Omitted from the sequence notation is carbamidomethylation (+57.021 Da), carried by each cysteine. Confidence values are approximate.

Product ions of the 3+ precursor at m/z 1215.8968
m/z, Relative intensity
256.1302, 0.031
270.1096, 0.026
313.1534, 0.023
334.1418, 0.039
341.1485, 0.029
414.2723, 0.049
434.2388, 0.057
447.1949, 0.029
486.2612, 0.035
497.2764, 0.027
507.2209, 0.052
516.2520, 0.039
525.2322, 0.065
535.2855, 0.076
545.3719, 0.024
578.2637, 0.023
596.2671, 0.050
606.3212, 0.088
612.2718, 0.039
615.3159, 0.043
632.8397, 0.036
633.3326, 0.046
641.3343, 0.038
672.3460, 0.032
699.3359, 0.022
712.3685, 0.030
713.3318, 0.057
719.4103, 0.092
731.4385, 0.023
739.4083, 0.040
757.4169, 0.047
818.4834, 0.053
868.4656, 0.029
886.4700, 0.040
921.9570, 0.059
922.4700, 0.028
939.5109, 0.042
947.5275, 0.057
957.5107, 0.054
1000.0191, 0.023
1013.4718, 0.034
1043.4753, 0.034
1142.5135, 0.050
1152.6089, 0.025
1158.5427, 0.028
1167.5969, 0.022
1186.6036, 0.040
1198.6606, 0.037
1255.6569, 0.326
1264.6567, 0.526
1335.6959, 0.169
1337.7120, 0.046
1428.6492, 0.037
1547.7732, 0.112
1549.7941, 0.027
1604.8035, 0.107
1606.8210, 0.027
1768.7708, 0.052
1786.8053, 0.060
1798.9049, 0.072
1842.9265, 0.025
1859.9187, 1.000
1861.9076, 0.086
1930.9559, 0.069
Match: SGAPGTGLASDENAEAEGTAPGTGPDAPGYEVLATGTTR
Conf.: highly likely, 90%
Alternatives: n/a
Modifications: none; Intensity explained: 64%; Backbone bonds with an ion: 18 of 38; Source protein: ATP-dependent protease La (LON) domain protein (SRIMR7_30765, A0ABY3Z8D6); Residues: 104-142; Organism: Streptomyces rimosus; Stretches of unproven order: S1-P4, G5-L8, S10-E12, N13-A16, E17-T19, P21-T23, P25-D26, G29-Y30, G36-R39
Interpreted peaks: internal PGT at 256.1302 | internal GPD at 270.1096 | b4 at 313.1534 | internal GPDA at 341.1485 | y4 at 434.2388 | internal PGTGLA at 497.2764 | internal PGTGPD at 525.2322 | y5 at 535.2855 | y6 at 606.3212 | y12 2+ at 632.8397 | b8 at 641.3343 | b9 at 712.3685 | y7 at 719.4103 | y8 at 818.4834 | y19-NH3 2+ at 921.9570 | y9 at 947.5275 | b12 at 1043.4753 | y11 at 1167.5969 | y12 at 1264.6567 | y13 at 1335.6959 | b16 at 1428.6492 | y15 at 1547.7732 | y16 at 1604.8035 | b20-H2O at 1768.7708 | b20 at 1786.8053 | y19-NH3 at 1842.9265 | y19 at 1859.9187 | y20 at 1930.9559

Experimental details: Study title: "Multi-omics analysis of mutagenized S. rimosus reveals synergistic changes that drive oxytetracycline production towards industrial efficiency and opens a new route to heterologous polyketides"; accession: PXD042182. Sampled organism(s): Streptomyces rimosus subsp. rimosus. Sample conditions: material: cells. Digestion: trypsin. Instrument | Q Exactive HF. Note that fragments of known charge are reported as if singly charged.